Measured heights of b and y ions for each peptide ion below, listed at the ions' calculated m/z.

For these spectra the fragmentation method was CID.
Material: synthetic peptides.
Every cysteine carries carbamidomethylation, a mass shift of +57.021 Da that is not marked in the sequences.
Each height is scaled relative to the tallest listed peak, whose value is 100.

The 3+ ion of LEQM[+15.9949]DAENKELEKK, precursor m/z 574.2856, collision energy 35
243.134 [24] [b2];
259.171 [1] [y4²⁺];
275.208 [12] [y2];
323.692 [1] [y5²⁺];
371.193 [4] [b3];
404.250 [1] [y3];
444.761 [12] [y7²⁺];
509.282 [4] [y8²⁺];
517.334 [4] [y4];
518.228 [3] [b4];
538.240 [1] [b9²⁺];
544.801 [21] [y9²⁺];
602.314 [7] [y10²⁺];
602.761 [11] [b10²⁺];
633.255 [8] [b5];
646.377 [5] [y5];
659.303 [4] [b11²⁺];
675.832 [36] [y11²⁺];
704.292 [2] [b6];
723.824 [19] [b12²⁺];
739.861 [100] [y12²⁺];
774.472 [3] [y6];
787.872 [8] [b13²⁺];
804.383 [55] [y13²⁺];
833.335 [4] [b7];
888.515 [2] [y7];
947.378 [2] [b8];
1017.557 [1] [y8];
1075.472 [1] [b9];
1088.595 [1] [y9];
1203.622 [1] [y10];
1204.515 [3] [b10];
1317.599 [1] [b11];
1350.657 [1] [y11];
1446.642 [2] [b12]

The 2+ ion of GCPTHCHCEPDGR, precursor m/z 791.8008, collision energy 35
232.140 [14] [y2];
347.167 [1] [y3];
444.220 [29] [y4];
515.695 [4] [y8²⁺];
553.219 [4] [b5];
570.194 [4] [b9²⁺];
573.263 [7] [y5];
584.225 [10] [y9²⁺];
634.748 [5] [y10²⁺];
683.275 [100] [y11²⁺];
713.249 [20] [b6];
733.293 [18] [y6];
850.308 [11] [b7];
870.352 [33] [y7];
1010.339 [7] [b8];
1030.383 [32] [y8];
1139.382 [39] [b9];
1167.442 [20] [y9];
1268.490 [4] [y10];
1351.461 [54] [b11];
1365.542 [11] [y11];
1408.483 [9] [b12]

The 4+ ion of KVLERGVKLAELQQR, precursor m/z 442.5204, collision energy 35
152.092 [1] [y2²⁺];
171.131 [1] [b3²⁺];
175.119 [13] [y1];
209.471 [1] [b5³⁺];
216.122 [5] [y3²⁺];
228.171 [2] [b2];
228.478 [2] [b6³⁺];
261.501 [1] [b7³⁺];
272.664 [19] [y4²⁺];
303.178 [52] [y2];
304.199 [7] [b8³⁺];
313.703 [5] [b5²⁺];
329.198 [1] [y8³⁺];
341.894 [3] [b9³⁺];
342.214 [5] [b6²⁺];
362.221 [1] [y9³⁺];
372.704 [4] [y6²⁺];
381.228 [1] [y10³⁺];
391.748 [12] [b7²⁺];
429.246 [7] [y7²⁺];
446.282 [32] [b12³⁺];
455.795 [12] [b8²⁺];
470.297 [8] [b4];
488.968 [13] [b13³⁺];
493.293 [2] [y8²⁺];
512.337 [12] [b9²⁺];
531.654 [5] [b14³⁺];
544.320 [100] [y4];
571.338 [6] [y10²⁺];
612.377 [18] [b11²⁺];
626.398 [3] [b5];
649.389 [2] [y11²⁺];
668.919 [11] [b12²⁺];
673.363 [42] [y5];
683.420 [13] [b6];
713.910 [5] [y12²⁺];
732.948 [5] [b13²⁺];
744.400 [28] [y6];
770.452 [2] [y13²⁺];
782.488 [16] [b7];
857.484 [6] [y7];
910.583 [1] [b8];
985.579 [1] [y8];
1023.667 [1] [b9]

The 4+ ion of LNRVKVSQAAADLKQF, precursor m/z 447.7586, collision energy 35
166.086 [8] [y1];
204.471 [1] [b5³⁺];
211.624 [1] [y3²⁺];
228.134 [1] [b2];
237.494 [1] [b6³⁺];
242.156 [1] [b4²⁺];
266.505 [1] [b7³⁺];
268.166 [2] [y4²⁺];
294.145 [1] [y2];
306.203 [1] [b5²⁺];
309.191 [2] [b8³⁺];
325.679 [10] [y5²⁺];
332.870 [18] [b9³⁺];
355.737 [1] [b6²⁺];
356.549 [63] [b10³⁺];
361.198 [14] [y6²⁺];
380.228 [36] [b11³⁺];
384.235 [1] [b3];
396.716 [4] [y7²⁺];
399.253 [1] [b7²⁺];
418.570 [24] [b12³⁺];
422.240 [14] [y3];
456.265 [3] [b13³⁺];
463.283 [7] [b8²⁺];
468.933 [1] [y13³⁺];
483.304 [2] [b4];
496.264 [1] [y9²⁺];
498.801 [100] [b9²⁺];
498.963 [100] [b14³⁺];
520.967 [1] [y14³⁺];
534.320 [73] [b10²⁺];
535.324 [31] [y4];
539.780 [3] [y10²⁺];
541.649 [11] [b15³⁺];
558.981 [2] [y15³⁺];
569.838 [13] [b11²⁺];
589.314 [5] [y11²⁺];
611.399 [1] [b5];
627.352 [19] [b12²⁺];
650.351 [25] [y5];
653.362 [1] [y12²⁺];
683.894 [3] [b13²⁺];
702.896 [1] [y13²⁺];
710.467 [1] [b6];
721.388 [30] [y6];
747.941 [31] [b14²⁺];
792.425 [1] [y7];
797.499 [1] [b7];
837.968 [1] [y15²⁺];
863.462 [1] [y8];
996.595 [1] [b9];
1078.553 [1] [y10]

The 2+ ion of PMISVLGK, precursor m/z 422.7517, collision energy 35
147.113 [4] [y1];
204.134 [5] [y2];
229.101 [60] [b2];
252.163 [1] [y5²⁺];
308.705 [1] [y6²⁺];
317.218 [5] [y3];
342.185 [9] [b3];
374.225 [2] [y7²⁺];
416.287 [4] [y4];
429.217 [1] [b4];
503.319 [25] [y5];
528.285 [5] [b5];
616.403 [100] [y6];
641.369 [3] [b6];
698.391 [2] [b7];
747.443 [21] [y7]